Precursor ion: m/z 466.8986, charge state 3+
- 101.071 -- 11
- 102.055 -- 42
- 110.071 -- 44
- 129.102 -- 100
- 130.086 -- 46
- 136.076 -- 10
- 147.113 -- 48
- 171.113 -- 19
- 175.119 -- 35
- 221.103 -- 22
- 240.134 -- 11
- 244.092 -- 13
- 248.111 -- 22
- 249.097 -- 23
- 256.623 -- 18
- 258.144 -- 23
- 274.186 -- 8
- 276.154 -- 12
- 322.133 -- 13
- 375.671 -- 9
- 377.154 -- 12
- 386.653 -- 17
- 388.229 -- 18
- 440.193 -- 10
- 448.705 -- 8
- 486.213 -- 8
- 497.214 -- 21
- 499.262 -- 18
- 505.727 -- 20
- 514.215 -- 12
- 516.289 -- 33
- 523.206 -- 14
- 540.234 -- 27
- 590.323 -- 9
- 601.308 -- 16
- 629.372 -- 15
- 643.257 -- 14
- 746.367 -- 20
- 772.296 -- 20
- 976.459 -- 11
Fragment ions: y1-H2O 129.102, y1 147.113, y1-NH3 130.086, imm H 110.071, imm E 102.055, b4 540.234, y2-H2O 258.144, b8-NH3++ 497.214, y6 746.367, b8++ 505.727, b4-NH3 523.206, y2 276.154, b7-NH3++ 440.193, b6-NH3++ 375.671, b7++ 448.705
ID: KNC[Carbamidomethyl]HLNENIEK
Confidence in the match: 0.99
Alternative assignments: none found
Mods: carbamidomethylation on C3; Calculated mass: 1397.6721 Da; Precursor mass error: +1.3 ppm; Source protein: Isopentenyl-diphosphate Delta-isomerase 1 (IDI1, Q13907); Location: 37-47; Taxon: Homo sapiens

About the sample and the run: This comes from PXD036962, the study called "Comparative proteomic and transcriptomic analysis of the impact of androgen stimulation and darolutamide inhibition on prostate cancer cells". The sample was obtained from Homo sapiens. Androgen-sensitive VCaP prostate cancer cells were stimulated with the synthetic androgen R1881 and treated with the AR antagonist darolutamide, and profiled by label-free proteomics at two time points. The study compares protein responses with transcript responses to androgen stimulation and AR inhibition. The sample: strain: VCaP; material: prostate cancer cell line. Protein digestion was performed with trypsin. Measured on Q Exactive Plus (HCD).